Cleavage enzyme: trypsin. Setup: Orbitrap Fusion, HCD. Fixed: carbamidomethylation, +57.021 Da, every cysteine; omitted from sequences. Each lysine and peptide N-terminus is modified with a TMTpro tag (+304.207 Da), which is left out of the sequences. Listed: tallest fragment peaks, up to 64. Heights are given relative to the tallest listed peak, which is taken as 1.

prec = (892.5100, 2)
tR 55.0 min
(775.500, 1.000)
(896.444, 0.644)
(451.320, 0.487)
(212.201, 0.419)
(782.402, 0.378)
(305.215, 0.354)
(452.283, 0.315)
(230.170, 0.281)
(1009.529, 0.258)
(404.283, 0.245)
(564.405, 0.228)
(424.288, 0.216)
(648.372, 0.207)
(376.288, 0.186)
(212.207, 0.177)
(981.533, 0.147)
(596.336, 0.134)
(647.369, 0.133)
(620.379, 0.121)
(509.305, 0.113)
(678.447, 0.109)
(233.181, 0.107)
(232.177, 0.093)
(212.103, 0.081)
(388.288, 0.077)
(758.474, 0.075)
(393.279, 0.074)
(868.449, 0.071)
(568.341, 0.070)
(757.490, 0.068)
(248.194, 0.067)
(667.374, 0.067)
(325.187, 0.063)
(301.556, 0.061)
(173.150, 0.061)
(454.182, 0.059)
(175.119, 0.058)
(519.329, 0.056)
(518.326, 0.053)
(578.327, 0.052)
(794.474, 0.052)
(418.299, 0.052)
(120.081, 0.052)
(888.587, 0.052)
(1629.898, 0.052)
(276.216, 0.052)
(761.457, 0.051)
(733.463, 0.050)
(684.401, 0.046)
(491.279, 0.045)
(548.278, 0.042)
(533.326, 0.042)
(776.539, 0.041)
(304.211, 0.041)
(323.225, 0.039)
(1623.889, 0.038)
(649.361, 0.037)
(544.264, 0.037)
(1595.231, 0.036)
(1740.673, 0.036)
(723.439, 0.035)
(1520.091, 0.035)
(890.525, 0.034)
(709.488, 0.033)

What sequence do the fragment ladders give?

Precursor: m/z 892.5100; charge: 2+; neutral mass: 1783.005 Da.

y-ion series, C-terminus onward, starting at 19.018 (water plus a proton):
y1 451.320: +432.302 = K(+304.21)
y2 564.405: +113.085 = L/I
y3 678.447: +114.042 = N
y4 775.500: +97.053 = P
y5 888.587: +113.087 = L/I
MH+ minus the last y ion: 895.43 = a gap (residues unknown)

b ladder as read from the N-terminus, with a proton (1.007) as the base:
b1 452.283: +451.276 = F with the terminal +304.21
b2 509.305: +57.022 = G
b3 596.336: +87.031 = S
b4 667.374: +71.038 = A
b5 782.402: +115.028 = D
b6 896.444: +114.042 = N
b7 1009.529: +113.085 = L/I

So the match is FGSADNIPNLK, and its mass works out to 1783.013 Da. Telling L from I takes more than these masses.

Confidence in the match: highly likely
Peak assignments: 120.08 [imm. F]; 212.10 [internal PN]; 305.22 [intact tag]; 325.19 [internal NIP]; 424.29 [a1]; 451.32 [y1]; 452.28 [b1]; 509.31 [b2]; 564.41 [y2]; 568.34 [a3]; 578.33 [b3-H2O]; 596.34 [b3]; 649.36 [b4-H2O]; 667.37 [b4]; 678.45 [y3]; 757.49 [y4-H2O]; 758.47 [y4-NH3]; 775.50 [y4]; 782.40 [b5]; 868.45 [a6]; 888.59 [y5]; 896.44 [b6]; 981.53 [a7]; 1009.53 [b7]